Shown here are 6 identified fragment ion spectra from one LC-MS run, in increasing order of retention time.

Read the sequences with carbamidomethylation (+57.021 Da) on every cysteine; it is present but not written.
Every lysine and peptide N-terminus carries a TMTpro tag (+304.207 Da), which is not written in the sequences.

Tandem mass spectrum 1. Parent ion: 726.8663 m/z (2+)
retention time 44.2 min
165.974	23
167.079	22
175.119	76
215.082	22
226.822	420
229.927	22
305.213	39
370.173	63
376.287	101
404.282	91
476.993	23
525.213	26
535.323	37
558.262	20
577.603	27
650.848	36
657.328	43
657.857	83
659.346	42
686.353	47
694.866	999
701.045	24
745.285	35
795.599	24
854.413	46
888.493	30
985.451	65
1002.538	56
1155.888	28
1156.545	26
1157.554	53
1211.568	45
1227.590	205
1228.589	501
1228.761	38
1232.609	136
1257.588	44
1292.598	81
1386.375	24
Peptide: VMM[Oxidation]NVGNPDR [0.85]
What each peak is:
- 175.119: y1
- 305.213: whole tag
- 370.173: y3-NH3
- 376.287: a1
- 404.282: b1
- 535.323: b2
- 558.262: y5
- 657.328: y6
- 694.866: prec-CH4SO^2
- 854.413: y8-CH4SO
- 888.493: b6-CH4SO
- 985.451: y9-CH4SO
- 1002.538: b7-CH4SO

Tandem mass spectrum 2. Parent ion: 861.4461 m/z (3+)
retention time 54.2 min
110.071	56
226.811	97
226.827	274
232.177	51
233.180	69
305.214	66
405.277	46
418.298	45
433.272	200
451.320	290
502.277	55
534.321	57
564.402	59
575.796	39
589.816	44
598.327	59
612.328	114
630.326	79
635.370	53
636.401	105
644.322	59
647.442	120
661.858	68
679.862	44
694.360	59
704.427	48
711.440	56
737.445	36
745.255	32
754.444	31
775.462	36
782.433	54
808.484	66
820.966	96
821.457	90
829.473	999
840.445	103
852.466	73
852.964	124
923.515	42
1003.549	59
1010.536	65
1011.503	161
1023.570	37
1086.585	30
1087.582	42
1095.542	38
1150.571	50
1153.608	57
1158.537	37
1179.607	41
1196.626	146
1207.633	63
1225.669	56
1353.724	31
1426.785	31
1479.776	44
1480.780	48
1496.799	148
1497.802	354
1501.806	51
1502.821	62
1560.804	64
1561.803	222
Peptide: LGTQANNM[Oxidation]HVWSDATGQK [0.99]
What each peak is:
- 110.071: imm. H
- 305.214: whole tag
- 418.298: b1
- 451.320: y1
- 589.816: y8-H2O^2
- 636.401: y3
- 644.322: b9^2
- 704.427: b4
- 737.445: y4
- 775.462: b5
- 808.484: y5
- 923.515: y6
- 1003.549: b7
- 1010.536: y7
- 1086.585: b8-CH4SO
- 1150.571: b8
- 1179.607: y8-NH3
- 1196.626: y8
Probably mixed in: QTTFNDM[Oxidation]IK, 2+, precursor 861.47. Ions: b2 534.321, y2 564.402, b3 635.370, y3 711.440, b4 782.433, b6 1011.503, y6 1087.582, b7 1158.537

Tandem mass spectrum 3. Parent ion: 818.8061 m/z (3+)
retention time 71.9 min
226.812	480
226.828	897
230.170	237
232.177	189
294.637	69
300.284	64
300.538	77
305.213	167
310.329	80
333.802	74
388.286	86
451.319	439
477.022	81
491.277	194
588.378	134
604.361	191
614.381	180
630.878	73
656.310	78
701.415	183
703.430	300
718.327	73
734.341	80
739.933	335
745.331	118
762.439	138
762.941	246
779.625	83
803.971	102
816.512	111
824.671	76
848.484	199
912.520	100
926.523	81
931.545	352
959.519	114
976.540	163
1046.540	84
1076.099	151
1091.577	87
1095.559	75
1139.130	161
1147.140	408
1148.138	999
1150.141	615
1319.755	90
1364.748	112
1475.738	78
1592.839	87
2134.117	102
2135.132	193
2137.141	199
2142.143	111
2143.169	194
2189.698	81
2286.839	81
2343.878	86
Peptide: GELVLDKDQFSYK [0.99]
What each peak is:
- 305.213: whole tag
- 451.319: y1
- 491.277: b2
- 604.361: b3
- 614.381: y2
- 701.415: y3
- 703.430: b4
- 739.933: b8^2
- 762.439: y7^2
- 762.941: y7^2 M+1
- 803.971: b9^2
- 816.512: b5
- 848.484: y4
- 931.545: b6
- 959.519: y5-NH3
- 976.540: y5
- 1091.577: y6

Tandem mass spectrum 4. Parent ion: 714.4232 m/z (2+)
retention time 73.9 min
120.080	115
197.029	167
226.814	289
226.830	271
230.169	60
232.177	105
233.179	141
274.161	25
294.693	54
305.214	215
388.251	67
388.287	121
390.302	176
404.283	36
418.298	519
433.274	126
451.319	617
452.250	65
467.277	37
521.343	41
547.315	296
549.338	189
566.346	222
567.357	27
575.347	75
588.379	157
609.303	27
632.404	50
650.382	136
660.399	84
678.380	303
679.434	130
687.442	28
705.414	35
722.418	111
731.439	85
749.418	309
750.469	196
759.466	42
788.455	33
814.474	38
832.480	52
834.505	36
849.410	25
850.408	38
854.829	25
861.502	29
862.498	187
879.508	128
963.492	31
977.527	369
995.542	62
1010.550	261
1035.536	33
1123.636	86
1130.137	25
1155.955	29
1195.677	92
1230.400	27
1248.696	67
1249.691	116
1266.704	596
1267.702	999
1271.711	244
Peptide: LMEALDK [0.99]
What each peak is:
- 305.214: whole tag
- 390.302: a1
- 418.298: b1
- 451.319: y1
- 521.343: a2
- 549.338: b2
- 566.346: y2
- 650.382: a3
- 678.380: b3
- 679.434: y3
- 705.414: prec-H2O^2
- 749.418: b4
- 750.469: y4
- 834.505: a5
- 861.502: y5-H2O
- 862.498: b5
- 879.508: y5
- 977.527: b6
- 1010.550: y6

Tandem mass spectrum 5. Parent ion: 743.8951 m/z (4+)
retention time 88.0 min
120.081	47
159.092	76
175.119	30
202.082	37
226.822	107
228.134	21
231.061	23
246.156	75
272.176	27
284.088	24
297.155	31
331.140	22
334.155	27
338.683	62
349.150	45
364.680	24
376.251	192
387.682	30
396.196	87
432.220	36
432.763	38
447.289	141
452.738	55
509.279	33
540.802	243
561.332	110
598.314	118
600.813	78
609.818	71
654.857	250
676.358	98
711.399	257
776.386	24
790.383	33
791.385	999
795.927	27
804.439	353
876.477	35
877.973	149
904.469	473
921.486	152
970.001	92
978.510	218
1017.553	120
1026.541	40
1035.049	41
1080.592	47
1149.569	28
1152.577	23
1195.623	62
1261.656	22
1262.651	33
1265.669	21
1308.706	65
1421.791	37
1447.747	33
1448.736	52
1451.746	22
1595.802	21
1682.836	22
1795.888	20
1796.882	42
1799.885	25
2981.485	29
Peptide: AANDDLLNSFWLLDSEKGEAR [0.99]
What each peak is:
- 120.081: imm. F
- 159.092: imm. W
- 175.119: y1
- 202.082: NS internal
- 228.134: LN internal
- 231.061: DD internal
- 246.156: y2
- 331.140: NSF-H2O internal
- 334.155: FW internal
- 349.150: NSF internal
- 376.251: b1
- 432.220: y4
- 432.763: y5^2
- 447.289: b2
- 540.802: y7^2
- 561.332: b3
- 598.314: y8^2
- 654.857: y9^2
- 676.358: b4
- 711.399: y10^2
- 791.385: b5
- 795.927: y11-NH3^2
- 804.439: y11^2
- 876.477: a6
- 877.973: y12^2
- 904.469: b6
- 921.486: y13^2
- 970.001: y14-NH3^2
- 978.510: y14^2
- 1017.553: b7
- 1026.541: y15-NH3^2
- 1035.049: y15^2
- 1080.592: y7
- 1195.623: y8
- 1308.706: y9
- 1421.791: y10

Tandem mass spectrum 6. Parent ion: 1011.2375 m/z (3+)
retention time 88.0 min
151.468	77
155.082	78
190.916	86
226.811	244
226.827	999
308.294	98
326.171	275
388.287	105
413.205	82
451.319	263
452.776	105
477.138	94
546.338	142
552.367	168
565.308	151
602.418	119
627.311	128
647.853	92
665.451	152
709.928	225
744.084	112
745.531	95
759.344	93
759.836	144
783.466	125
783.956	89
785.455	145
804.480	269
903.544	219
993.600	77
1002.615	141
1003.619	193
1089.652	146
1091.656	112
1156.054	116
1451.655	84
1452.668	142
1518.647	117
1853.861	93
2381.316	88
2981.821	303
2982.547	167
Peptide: KPDAALVDFLCENADVITK [0.90]
What each peak is:
- 451.319: y1
- 546.338: b5^2
- 552.367: y2
- 665.451: y3
- 709.928: b8^2
- 783.466: b9^2
- 1002.615: b4-H2O
Probably mixed in: ILASDVVSPLDVPGFDNSAM[Oxidation]DGYAVR, 3+, precursor 1010.18. Ions: y5 565.308, b3 602.418, b5 804.480, b6 903.544, b8 1089.652

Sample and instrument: Protease used: trypsin. The measurements were made on Orbitrap Fusion Lumos.